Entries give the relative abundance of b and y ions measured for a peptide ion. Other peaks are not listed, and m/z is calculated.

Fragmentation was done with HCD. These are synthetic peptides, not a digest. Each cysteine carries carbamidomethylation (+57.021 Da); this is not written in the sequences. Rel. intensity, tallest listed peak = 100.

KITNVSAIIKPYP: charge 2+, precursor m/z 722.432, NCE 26
mz 116.071 intens 23 [y1]
mz 242.186 intens 20 [b2]
mz 279.134 intens 16 [y2]
mz 343.234 intens 7 [b3]
mz 376.187 intens 88 [y3]
mz 457.277 intens 4 [b4]
mz 504.282 intens 33 [y4]
mz 556.345 intens 34 [b5]
mz 583.369 intens 24 [b11^2]
mz 617.366 intens 12 [y5]
mz 643.377 intens 9 [b6]
mz 664.900 intens 100 [b12^2]
mz 714.414 intens 26 [b7]
mz 730.450 intens 7 [y6]
mz 801.487 intens 7 [y7]
mz 827.499 intens 51 [b8]
mz 888.519 intens 35 [y8]
mz 940.583 intens 72 [b9]
mz 987.587 intens 7 [y9]
mz 1068.678 intens 57 [b10]
mz 1101.630 intens 6 [y10]
mz 1165.730 intens 3 [b11]
mz 1202.678 intens 22 [y11]
mz 1315.762 intens 3 [y12]
mz 1328.794 intens 3 [b12]

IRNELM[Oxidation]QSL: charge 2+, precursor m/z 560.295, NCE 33
mz 132.102 intens 28 [y1]
mz 219.134 intens 40 [y2]
mz 257.143 intens 1 [b4^2]
mz 270.192 intens 7 [b2]
mz 313.685 intens 11 [b5^2]
mz 347.193 intens 7 [y3]
mz 384.235 intens 5 [b3]
mz 387.202 intens 26 [b6^2]
mz 451.232 intens 4 [b7^2]
mz 494.228 intens 4 [y4]
mz 494.748 intens 11 [b8^2]
mz 513.278 intens 53 [b4]
mz 626.362 intens 96 [b5]
mz 773.397 intens 100 [b6]
mz 901.456 intens 37 [b7]
mz 988.488 intens 10 [b8]
mz 1006.499 intens 4 [y8]

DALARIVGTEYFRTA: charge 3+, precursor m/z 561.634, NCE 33
mz 187.071 intens 30 [b2]
mz 300.155 intens 9 [b3]
mz 347.204 intens 7 [y3]
mz 494.272 intens 31 [y4]
mz 527.294 intens 19 [b5]
mz 640.378 intens 16 [b6]
mz 656.854 intens 11 [y11^2]
mz 657.336 intens 61 [y5]
mz 692.373 intens 70 [y12^2]
mz 739.446 intens 13 [b7]
mz 748.915 intens 100 [y13^2]
mz 784.433 intens 6 [y14^2]
mz 786.378 intens 22 [y6]
mz 796.468 intens 16 [b8]
mz 897.515 intens 10 [b9]
mz 944.447 intens 25 [y8]
mz 1026.558 intens 8 [b10]

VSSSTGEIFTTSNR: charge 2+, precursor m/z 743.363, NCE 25
mz 175.119 intens 3 [y1]
mz 187.108 intens 11 [b2]
mz 274.140 intens 3 [b3]
mz 289.162 intens 4 [y2]
mz 361.172 intens 3 [b4]
mz 376.194 intens 11 [y3]
mz 462.219 intens 4 [b5]
mz 477.242 intens 18 [y4]
mz 519.241 intens 3 [b6]
mz 563.280 intens 3 [y10^2]
mz 578.289 intens 35 [y5]
mz 606.796 intens 4 [y11^2]
mz 648.284 intens 7 [b7]
mz 650.312 intens 10 [y12^2]
mz 693.828 intens 6 [y13^2]
mz 725.358 intens 100 [y6]
mz 761.368 intens 7 [b8]
mz 838.442 intens 31 [y7]
mz 908.436 intens 3 [b9]
mz 967.484 intens 11 [y8]
mz 1024.506 intens 37 [y9]
mz 1125.553 intens 15 [y10]
mz 1212.585 intens 10 [y11]
mz 1299.618 intens 10 [y12]
mz 1386.650 intens 4 [y13]